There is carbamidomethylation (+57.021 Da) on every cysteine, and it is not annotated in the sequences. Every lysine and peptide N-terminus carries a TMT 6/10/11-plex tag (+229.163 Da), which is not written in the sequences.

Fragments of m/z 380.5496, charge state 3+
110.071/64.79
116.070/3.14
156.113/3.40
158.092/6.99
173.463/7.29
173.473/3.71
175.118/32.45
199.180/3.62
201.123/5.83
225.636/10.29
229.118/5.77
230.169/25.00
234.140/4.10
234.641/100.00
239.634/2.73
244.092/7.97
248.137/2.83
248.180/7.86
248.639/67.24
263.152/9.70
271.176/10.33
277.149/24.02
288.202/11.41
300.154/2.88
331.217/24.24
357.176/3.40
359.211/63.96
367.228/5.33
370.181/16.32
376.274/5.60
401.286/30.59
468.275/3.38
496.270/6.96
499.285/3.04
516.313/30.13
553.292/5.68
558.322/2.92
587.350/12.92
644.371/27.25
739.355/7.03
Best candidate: EHGADLLR
Conf.: very strong
Next best: -
Calculated mass: 1138.6298 Da
Backbone bonds with an ion: 7 of 7
Protein match: Dedicator of cytokinesis protein 1 (CTHT_0015580, G0S212)
Protein positions: 1242-1249
Observed mass: 1138.627 Da
Stretches of unproven order: none
Labelled peaks:
110.071 → imm(H)
158.092 → y1-NH3
175.118 → y1
201.123 → int(DL-CO)
229.118 → int(DL)
230.169 → cleaved tag
239.634 → b2-H2O^2
244.092 → int(GAD)
248.639 → b2^2
271.176 → y2-NH3
277.149 → b3^2
288.202 → y2
300.154 → int(ADL)
331.217 → a1
357.176 → int(GADL)
359.211 → b1
370.181 → b5^2
401.286 → y3
468.275 → a2
496.270 → b2
499.285 → y4-NH3
516.313 → y4
553.292 → b3
587.350 → y5
644.371 → y6
739.355 → b5

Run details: The biological material was derived from Thermochaetoides thermophila. Recorded for this sample: strain: CGMCC 3.17990; material: mycelium; medium: CCM medium; time: 3 days growth; temperature: 30, 50 and 55 °C mixed in one TMT set; fraction: 8. The proteins had been digested by trypsin. Fragment spectra were generated by HCD and measured on Q Exactive Plus.